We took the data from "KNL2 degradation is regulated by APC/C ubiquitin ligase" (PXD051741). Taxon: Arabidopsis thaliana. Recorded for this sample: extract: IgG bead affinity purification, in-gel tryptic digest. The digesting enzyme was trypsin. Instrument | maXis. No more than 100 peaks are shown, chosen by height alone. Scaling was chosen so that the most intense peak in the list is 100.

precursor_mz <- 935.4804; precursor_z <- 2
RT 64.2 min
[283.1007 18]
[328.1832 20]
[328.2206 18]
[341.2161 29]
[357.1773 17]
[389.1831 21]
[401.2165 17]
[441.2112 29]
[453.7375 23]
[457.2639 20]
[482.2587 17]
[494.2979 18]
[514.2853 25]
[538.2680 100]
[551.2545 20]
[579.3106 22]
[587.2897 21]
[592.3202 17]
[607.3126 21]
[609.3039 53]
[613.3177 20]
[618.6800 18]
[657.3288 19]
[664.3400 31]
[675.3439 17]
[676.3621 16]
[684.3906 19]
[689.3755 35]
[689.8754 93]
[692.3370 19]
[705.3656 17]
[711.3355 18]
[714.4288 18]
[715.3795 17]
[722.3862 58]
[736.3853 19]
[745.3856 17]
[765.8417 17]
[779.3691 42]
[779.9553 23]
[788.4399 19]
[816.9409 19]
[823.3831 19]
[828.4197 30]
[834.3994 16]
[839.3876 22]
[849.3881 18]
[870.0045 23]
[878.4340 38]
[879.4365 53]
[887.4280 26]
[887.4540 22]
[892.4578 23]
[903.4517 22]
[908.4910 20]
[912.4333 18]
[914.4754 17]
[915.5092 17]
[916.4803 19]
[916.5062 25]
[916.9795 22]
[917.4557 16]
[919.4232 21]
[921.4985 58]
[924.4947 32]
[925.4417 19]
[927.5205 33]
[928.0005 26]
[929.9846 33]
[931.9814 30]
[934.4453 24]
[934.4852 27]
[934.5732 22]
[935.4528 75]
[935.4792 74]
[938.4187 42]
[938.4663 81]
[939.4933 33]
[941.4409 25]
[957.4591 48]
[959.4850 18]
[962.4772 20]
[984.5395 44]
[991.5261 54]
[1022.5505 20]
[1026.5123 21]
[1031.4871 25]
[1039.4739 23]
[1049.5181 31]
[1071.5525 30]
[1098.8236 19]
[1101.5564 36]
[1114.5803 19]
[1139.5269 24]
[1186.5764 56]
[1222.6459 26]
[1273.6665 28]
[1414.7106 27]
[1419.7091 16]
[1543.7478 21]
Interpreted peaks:
328.22: b_3
441.21: y_3
457.26: b_4
538.27: y_4
609.30: y_5
684.39: b_6
705.37: y_6-NH3
722.39: y_6
828.42: y_14^2
908.49: y_8
934.49: a_8
935.48: prec^2
962.48: b_8
1031.49: b_9-H2O
1049.52: b_9
1071.55: y_9
1186.58: y_10
Shortlist:
1. TIIENLDYSVIAPYMK 90%
Bonds covered: 11 of 15 | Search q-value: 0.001 | Peptide ends: one end was not made by the enzyme